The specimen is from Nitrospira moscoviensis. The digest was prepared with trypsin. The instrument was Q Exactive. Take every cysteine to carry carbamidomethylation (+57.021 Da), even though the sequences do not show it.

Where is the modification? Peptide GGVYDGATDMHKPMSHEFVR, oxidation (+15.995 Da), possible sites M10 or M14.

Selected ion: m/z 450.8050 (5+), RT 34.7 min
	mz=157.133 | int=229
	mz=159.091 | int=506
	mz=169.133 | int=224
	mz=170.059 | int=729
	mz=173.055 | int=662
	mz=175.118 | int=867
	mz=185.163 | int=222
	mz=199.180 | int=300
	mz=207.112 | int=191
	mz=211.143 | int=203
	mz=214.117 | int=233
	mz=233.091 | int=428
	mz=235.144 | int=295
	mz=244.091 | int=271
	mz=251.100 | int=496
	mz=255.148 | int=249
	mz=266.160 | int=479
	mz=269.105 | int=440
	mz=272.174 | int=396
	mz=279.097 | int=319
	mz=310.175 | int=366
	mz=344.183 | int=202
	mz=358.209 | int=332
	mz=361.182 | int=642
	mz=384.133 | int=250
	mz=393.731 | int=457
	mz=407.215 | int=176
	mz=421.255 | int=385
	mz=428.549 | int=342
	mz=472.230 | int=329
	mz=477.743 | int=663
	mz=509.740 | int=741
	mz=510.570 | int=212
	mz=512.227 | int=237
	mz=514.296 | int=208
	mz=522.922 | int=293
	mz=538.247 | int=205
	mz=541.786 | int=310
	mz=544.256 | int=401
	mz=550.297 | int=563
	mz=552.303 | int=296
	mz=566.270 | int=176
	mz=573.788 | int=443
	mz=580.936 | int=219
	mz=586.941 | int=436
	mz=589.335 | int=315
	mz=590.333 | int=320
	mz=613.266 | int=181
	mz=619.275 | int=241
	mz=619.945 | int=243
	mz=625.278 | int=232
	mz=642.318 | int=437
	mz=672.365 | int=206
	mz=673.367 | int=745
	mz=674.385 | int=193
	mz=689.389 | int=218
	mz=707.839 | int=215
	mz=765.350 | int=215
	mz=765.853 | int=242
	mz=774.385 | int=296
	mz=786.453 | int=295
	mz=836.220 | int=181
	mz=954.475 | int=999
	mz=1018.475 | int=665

The peptide is GGVYDGATDMHKPM(+15.99)SHEFVR; the site is M14. With the modification on M14 there is a fit to y8(2+) at 509.740, y9(2+) at 573.788 and y8 at 1018.475; with it on M10 there is not.

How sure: very strong, 99%
Assigned peaks: 954.475 -> y8-CH4SO, 175.118 -> y1, 509.740 -> y8(2+), 1018.475 -> y8, 477.743 -> y8-CH4SO(2+), 550.297 -> y4, 573.788 -> y9(2+), 642.318 -> y10(2+), 586.941 -> y15(3+), 544.256 -> y13(3+), 421.255 -> y3, 428.549 -> y10(3+), 472.230 -> y11(3+), 541.786 -> y9-CH4SO(2+), 774.385 -> y6, 244.091 -> int. DGA, 384.133 -> int. DMH, 765.853 -> y12(2+) iso1, 512.227 -> int. DMHK, 214.117 -> b3, 625.278 -> y16(3+), 765.350 -> y12(2+), 707.839 -> y11(2+), 510.570 -> y12(3+), 344.183 -> y5(2+)